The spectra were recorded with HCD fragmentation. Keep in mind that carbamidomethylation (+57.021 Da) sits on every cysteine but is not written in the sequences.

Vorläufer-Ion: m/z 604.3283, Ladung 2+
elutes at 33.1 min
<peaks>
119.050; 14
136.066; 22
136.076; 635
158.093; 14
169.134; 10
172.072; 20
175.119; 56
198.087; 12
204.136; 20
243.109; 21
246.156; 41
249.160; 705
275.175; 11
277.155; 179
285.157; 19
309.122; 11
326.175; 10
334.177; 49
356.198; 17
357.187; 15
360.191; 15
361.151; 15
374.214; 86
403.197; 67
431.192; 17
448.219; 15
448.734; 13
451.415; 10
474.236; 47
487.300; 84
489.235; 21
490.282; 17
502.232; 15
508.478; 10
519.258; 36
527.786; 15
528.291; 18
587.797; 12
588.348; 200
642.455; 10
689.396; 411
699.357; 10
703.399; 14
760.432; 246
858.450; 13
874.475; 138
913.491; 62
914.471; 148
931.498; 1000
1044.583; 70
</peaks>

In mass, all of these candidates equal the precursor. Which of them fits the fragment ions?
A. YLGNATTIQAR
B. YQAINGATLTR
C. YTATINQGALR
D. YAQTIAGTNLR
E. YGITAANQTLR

Pick A, YLGNATTIQAR. The number of matched b and y ions is 14 for A, 2 for B, 2 for C, 2 for D and 4 for E.

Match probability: 99%
Interpreted peaks: [(175.119, "y1+ +R"), (246.156, "y2+ +A"), (374.214, "y3+ +Q"), (487.300, "y4+ +I"), (588.348, "y5+ +T"), (689.396, "y6+ +T"), (760.432, "y7+ +A"), (874.475, "y8+ +N"), (931.498, "y9+ +G"), (1044.583, "y10+ +L"), (277.155, "b2+ +YL"), (334.177, "b3+ +G"), (448.219, "b4+ +N"), (519.258, "b5+ +A"), (158.093, "y1-NH3+"), (357.187, "y3-NH3+"), (913.491, "y9-H2O+"), (914.471, "y9-NH3+"), (431.192, "b4-NH3+"), (502.232, "b5-NH3+"), (249.160, "a2+"), (172.072, "int GN"), (243.109, "int GNA"), (285.157, "int LGN"), (136.076, "imm Y")]